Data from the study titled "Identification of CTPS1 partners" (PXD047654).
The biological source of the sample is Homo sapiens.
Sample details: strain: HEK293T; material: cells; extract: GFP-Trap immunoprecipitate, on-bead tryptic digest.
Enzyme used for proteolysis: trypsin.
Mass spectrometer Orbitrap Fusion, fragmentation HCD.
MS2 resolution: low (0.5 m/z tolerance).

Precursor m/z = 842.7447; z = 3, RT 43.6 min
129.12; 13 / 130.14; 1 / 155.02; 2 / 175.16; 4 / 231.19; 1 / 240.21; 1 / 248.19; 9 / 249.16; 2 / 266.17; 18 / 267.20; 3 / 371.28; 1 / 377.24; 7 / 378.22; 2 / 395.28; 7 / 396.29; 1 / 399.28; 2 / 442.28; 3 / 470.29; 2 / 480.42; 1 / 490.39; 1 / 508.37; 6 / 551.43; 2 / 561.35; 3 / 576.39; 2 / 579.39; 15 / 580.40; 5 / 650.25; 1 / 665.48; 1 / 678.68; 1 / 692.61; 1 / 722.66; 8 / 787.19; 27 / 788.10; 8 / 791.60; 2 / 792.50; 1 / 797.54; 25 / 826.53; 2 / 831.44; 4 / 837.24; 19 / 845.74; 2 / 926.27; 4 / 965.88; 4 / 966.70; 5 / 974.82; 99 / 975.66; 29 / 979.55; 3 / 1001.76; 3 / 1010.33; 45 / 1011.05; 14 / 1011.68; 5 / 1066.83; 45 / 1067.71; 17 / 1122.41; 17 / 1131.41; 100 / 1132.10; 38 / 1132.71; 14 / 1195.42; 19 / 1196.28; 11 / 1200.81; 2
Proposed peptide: HKELAPYDENWFYTRAASTAR
Match confidence: almost certain
Mass error: +1.4 ppm; Matched intensity: 74%; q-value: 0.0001; Source protein: Small ribosomal subunit protein eS19 (RPS19, P39019); Location: 42-62; Stretches of unproven order: Y7-D8, N10-A16, A17-A20
Peak annotations: y1 at 175.16, b2-H2O at 248.19, b2 at 266.17, b3-H2O at 377.24, b3 at 395.28, b3 iso1 at 396.29, b4 at 508.37, a5 at 551.43, b5-H2O at 561.35, b5 at 579.39, b5 iso1 at 580.40, y12++ at 722.66, y13++ at 787.19, y20+++ at 797.54, y15++ at 926.27, y16++ at 974.82, y9-NH3 at 979.55, y17++ at 1010.33, b16++ at 1011.68, y18++ at 1066.83, y19-H2O++ or y19-NH3++ at 1122.41, y19++ at 1131.41, b19-H2O++ at 1132.10, y20++ at 1195.42